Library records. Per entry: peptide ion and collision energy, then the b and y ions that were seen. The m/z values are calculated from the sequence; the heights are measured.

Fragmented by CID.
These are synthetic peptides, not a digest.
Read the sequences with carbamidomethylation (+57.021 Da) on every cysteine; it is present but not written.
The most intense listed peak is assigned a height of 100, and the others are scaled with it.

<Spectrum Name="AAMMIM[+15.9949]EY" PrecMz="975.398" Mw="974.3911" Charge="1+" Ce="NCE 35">
<mz_values>405.16 458.16 518.25 571.24 665.28 702.28 794.32 833.32</mz_values>
<intensity_values>5 19 13 11 27 8 100 16</intensity_values>
<label>"b4" "y3" "b5" "y4" "b6" "y5" "b7" "y6"</label>
</Spectrum>

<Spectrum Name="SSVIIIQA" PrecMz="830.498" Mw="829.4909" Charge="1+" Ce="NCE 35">
<mz_values>274.14 331.20 387.22 444.28 500.31 557.37 613.39 656.43 741.45</mz_values>
<intensity_values>2 7 18 10 79 5 100 3 53</intensity_values>
<label>"b3" "y3" "b4" "y4" "b5" "y5" "b6" "y6" "b7"</label>
</Spectrum>

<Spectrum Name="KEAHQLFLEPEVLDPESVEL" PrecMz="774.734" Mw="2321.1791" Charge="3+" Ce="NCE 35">
<mz_values>261.14 427.73 447.24 484.27 548.79 661.84 673.34 707.38 711.37 767.92 788.37 825.43 901.45 938.48 967.54 981.99 997.51 1031.53 1033.03 1096.58 1097.55 1226.62 1355.66</mz_values>
<intensity_values>4 1 1 11 17 2 10 2 15 1 4 29 4 17 2 19 4 100 11 59 30 8 2</intensity_values>
<label>"y2" "b7^2" "y4" "b8^2" "b9^2" "b11^2" "y6" "b6" "b12^2" "b13^2" "y7" "b14^2" "y8" "b16^2" "b8" "b17^2" "y17^2" "b18^2" "y18^2" "b9" "y19^2" "y11" "y12"</label>
</Spectrum>

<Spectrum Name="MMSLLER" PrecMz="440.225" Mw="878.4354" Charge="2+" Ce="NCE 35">
<mz_values>175.12 263.09 304.16 350.12 417.25 463.20 530.33 576.29 617.36 705.33 748.40</mz_values>
<intensity_values>2 33 6 5 13 2 7 2 100 1 18</intensity_values>
<label>"y1" "b2" "y2" "b3" "y3" "b4" "y4" "b5" "y5" "b6" "y6"</label>
</Spectrum>

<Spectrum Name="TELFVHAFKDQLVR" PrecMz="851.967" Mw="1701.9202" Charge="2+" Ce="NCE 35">
<mz_values>274.19 344.18 387.27 473.25 491.25 515.33 557.31 590.32 606.85 630.36 680.38 715.38 727.38 736.92 758.45 764.91 798.41 801.44 905.52 945.48 976.56 1073.58 1113.62 1188.60 1212.68 1316.66 1359.75 1429.75 1528.82</mz_values>
<intensity_values>2 11 2 4 6 43 20 5 18 20 28 1 17 39 19 2 31 3 53 12 68 7 100 23 21 3 6 2 8</intensity_values>
<label>"y2" "b3" "y3" "b8^2" "b4" "y4" "y9^2" "b5" "y10^2" "y5" "y11^2" "b12^2" "b6" "y12^2" "y6" "b13^2" "b7" "y13^2" "y7" "b8" "y8" "b9" "y9" "b10" "y10" "b11" "y11" "b12" "b13"</label>
</Spectrum>

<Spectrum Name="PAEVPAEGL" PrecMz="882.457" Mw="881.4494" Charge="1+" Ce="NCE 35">
<mz_values>298.14 318.17 397.21 486.26 494.26 565.30 585.32 694.34 751.36</mz_values>
<intensity_values>9 2 12 100 2 5 9 31 12</intensity_values>
<label>"b3" "y3" "b4" "y5" "b5" "b6" "y6" "b7" "b8"</label>
</Spectrum>

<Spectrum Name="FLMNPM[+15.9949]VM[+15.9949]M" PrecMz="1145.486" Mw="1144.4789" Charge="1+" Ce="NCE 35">
<mz_values>392.20 396.16 506.24 543.20 603.30 640.25 750.33 754.29 849.40 885.33 996.44 998.42</mz_values>
<intensity_values>2 2 3 4 2 100 10 24 85 15 6 1</intensity_values>
<label>"b3" "y3" "b4" "y4" "b5" "y5" "b6" "y6" "b7" "y7" "b8" "y8"</label>
</Spectrum>

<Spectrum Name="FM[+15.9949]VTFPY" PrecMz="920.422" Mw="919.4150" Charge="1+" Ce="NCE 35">
<mz_values>279.13 295.11 394.18 426.20 495.23 527.25 626.32 642.30 739.35 773.35</mz_values>
<intensity_values>3 4 6 5 5 3 6 100 16 1</intensity_values>
<label>"y2" "b2" "b3" "y3" "b4" "y4" "y5" "b5" "b6" "y6"</label>
</Spectrum>

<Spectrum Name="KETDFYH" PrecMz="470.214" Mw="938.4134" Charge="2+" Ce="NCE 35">
<mz_values>156.08 258.14 319.14 341.65 359.19 474.22 581.24 621.29 682.28 784.35 811.33</mz_values>
<intensity_values>68 7 16 1 4 1 10 6 71 78 100</intensity_values>
<label>"y1" "b2" "y2" "y5^2" "b3" "b4" "y4" "b5" "y5" "b6" "y6"</label>
</Spectrum>

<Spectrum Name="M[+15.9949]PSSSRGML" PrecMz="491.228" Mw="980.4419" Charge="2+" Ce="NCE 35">
<mz_values>245.10 263.14 332.13 360.16 369.18 417.71 425.68 476.26 563.30 650.33 662.29 719.31 737.36 834.41 850.35</mz_values>
<intensity_values>35 4 8 10 6 18 100 10 18 33 4 24 65 20 10</intensity_values>
<label>"b2" "y2" "b3" "b7^2" "y7^2" "y8^2" "b8^2" "y4" "y5" "y6" "b6" "b7" "y7" "y8" "b8"</label>
</Spectrum>

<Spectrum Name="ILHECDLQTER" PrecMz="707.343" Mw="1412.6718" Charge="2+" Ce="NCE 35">
<mz_values>364.23 405.21 493.28 533.27 594.26 646.35 650.80 653.31 761.38 768.33 881.42 921.41 1009.48 1050.45 1187.51 1239.57</mz_values>
<intensity_values>8 4 4 3 100 12 10 2 6 7 3 24 4 29 6 2</intensity_values>
<label>"b3" "y3" "b4" "y4" "y9^2" "y5" "y10^2" "b5" "y6" "b6" "b7" "y7" "b8" "y8" "y9" "b10"</label>
</Spectrum>

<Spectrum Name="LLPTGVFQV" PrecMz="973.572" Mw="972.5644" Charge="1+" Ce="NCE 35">
<mz_values>393.21 549.30 581.37 728.43 747.40 856.49</mz_values>
<intensity_values>2 1 14 11 100 17</intensity_values>
<label>"y3" "y5" "b6" "b7" "y7" "b8"</label>
</Spectrum>

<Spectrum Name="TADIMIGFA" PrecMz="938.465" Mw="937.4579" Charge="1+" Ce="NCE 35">
<mz_values>401.20 407.23 532.24 538.27 645.33 651.35 702.35 766.38 837.42 849.42</mz_values>
<intensity_values>2 2 14 6 32 2 19 1 1 100</intensity_values>
<label>"b4" "y4" "b5" "y5" "b6" "y6" "b7" "y7" "y8" "b8"</label>
</Spectrum>